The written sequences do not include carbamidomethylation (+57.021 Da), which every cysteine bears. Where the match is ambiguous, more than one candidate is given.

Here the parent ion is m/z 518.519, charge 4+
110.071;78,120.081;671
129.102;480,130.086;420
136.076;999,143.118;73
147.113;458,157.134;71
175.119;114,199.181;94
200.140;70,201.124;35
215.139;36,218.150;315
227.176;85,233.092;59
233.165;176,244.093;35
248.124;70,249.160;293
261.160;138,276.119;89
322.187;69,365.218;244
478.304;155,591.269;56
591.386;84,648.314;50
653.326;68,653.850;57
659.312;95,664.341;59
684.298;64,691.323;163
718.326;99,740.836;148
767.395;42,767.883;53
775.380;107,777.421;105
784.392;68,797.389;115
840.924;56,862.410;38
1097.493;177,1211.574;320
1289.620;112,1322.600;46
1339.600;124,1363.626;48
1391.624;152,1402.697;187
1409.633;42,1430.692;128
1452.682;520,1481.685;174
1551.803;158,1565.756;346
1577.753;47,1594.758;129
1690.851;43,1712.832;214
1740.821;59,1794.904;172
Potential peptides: unassigned
Observed mass: 2070.047 Da

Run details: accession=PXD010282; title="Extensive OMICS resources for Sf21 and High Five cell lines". Organisms in this study: Spodoptera frugiperda and Trichoplusia ni. The sample: strain: Sf21; material: cells; extract: tryptic peptides, high pH reversed-phase prefractionated; method: MaxQuant Andromeda peak list, HCD FTMS. Protein cleavage by trypsin. These are deconvoluted peaks, so an ion of higher charge, the precursor included, can appear at its 1+ m/z.